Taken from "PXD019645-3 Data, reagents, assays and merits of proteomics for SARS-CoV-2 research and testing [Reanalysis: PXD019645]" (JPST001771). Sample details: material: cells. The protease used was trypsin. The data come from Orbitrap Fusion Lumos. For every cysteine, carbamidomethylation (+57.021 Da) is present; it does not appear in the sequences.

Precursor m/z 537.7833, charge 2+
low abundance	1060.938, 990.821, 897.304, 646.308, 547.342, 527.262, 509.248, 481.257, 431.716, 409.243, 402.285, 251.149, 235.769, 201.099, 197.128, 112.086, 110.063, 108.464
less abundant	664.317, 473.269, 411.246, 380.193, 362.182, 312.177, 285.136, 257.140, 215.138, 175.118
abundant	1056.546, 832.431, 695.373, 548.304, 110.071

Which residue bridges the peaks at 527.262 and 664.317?
The distance between the peaks is 137.055, which fits the residue mass of histidine (H), 137.059.

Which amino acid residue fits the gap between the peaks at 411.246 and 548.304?
They sit 137.058 apart, and that matches histidine (H) (residue mass 137.059).

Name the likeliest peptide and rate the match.
EIHFHVHR - very high, 99%

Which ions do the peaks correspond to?
175.12 y1, 312.18 y2, 411.25 y3, 548.30 y4, 695.37 y5, 832.43 y6, 380.19 b3, 527.26 b4, 664.32 b5, 362.18 b3-H2O, 509.25 b4-H2O, 646.31 b5-H2O, 215.14 a2, 251.15 internal-IH, 257.14 internal-HF-CO, 285.14 internal-HF, 110.07 imm. H, 112.09 imm. R-NH3

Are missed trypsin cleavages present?
The peptide contains none.

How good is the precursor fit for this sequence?
The expected m/z is 537.7832, making the error +0.1 ppm.